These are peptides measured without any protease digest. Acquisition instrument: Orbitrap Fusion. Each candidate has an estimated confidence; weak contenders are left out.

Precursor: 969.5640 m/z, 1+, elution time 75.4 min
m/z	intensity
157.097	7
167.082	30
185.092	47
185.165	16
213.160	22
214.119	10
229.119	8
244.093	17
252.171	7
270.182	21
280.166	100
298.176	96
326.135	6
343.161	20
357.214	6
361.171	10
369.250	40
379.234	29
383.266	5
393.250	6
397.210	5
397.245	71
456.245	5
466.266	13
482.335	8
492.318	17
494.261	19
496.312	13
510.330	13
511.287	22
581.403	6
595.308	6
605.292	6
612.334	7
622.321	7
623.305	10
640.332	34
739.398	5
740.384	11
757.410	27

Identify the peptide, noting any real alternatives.
VLPSIVNEV 99%

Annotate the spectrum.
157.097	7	unknown
167.082	30	unknown
185.092	47	unknown
185.165	16	a2+
213.160	22	b2+
214.119	10	unknown
229.119	8	y2-H2O+
244.093	17	unknown
252.171	7	unknown
270.182	21	unknown
280.166	100	LPS-H2O internal
298.176	96	LPS internal
326.135	6	unknown
343.161	20	y3-H2O+
357.214	6	unknown
361.171	10	y3+
369.250	40	a4+
379.234	29	b4-H2O+
383.266	5	unknown
393.250	6	unknown
397.210	5	unknown
397.245	71	b4+
456.245	5	IVNE internal
466.266	13	unknown
482.335	8	a5+
492.318	17	b5-H2O+
494.261	19	unknown
496.312	13	unknown
510.330	13	b5+
511.287	22	PSIVN internal
581.403	6	unknown
595.308	6	unknown
605.292	6	unknown
612.334	7	unknown
622.321	7	unknown
623.305	10	unknown
640.332	34	PSIVNE internal
739.398	5	y7-H2O+
740.384	11	y7-NH3+
757.410	27	y7+

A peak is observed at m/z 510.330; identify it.
mz=510.330; ion=b5+; description=the first 5 residues (VLPSI), charge 1+